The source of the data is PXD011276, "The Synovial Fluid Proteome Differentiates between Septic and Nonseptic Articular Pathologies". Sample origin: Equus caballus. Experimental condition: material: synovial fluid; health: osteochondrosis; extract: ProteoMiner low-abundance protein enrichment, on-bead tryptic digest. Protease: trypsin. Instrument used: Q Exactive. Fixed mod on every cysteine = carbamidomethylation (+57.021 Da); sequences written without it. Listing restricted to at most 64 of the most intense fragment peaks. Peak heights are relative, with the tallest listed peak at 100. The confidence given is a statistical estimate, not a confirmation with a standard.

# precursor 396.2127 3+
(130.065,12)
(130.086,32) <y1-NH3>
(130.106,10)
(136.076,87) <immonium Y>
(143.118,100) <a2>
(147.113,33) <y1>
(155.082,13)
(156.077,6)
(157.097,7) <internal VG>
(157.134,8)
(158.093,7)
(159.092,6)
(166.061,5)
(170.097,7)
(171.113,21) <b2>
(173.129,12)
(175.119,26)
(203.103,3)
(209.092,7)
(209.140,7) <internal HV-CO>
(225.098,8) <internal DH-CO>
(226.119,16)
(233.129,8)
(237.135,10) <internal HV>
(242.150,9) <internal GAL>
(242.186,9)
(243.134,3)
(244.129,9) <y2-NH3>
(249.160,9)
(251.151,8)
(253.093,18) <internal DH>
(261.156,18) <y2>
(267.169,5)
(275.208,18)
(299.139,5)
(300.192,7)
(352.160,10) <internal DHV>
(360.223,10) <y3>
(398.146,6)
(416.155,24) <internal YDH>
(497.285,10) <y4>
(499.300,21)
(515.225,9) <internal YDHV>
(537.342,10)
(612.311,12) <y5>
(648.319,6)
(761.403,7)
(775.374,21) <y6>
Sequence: AVGALYDHVNK
Match confidence: high
Mods: none | Chemical formula: C53H83N15O16 | Error: +1.7 ppm | Intensity explained: 64% | Backbone bonds with an ion: 7 of 10 | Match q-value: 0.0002 | From protein: Apolipoprotein B (APOB, A0A3Q2HRX3) | Residues: 4065-4075 | Organism: Equus caballus | Measured neutral mass: 1185.616 Da | Order taken from the database: A1-V2, G3-L5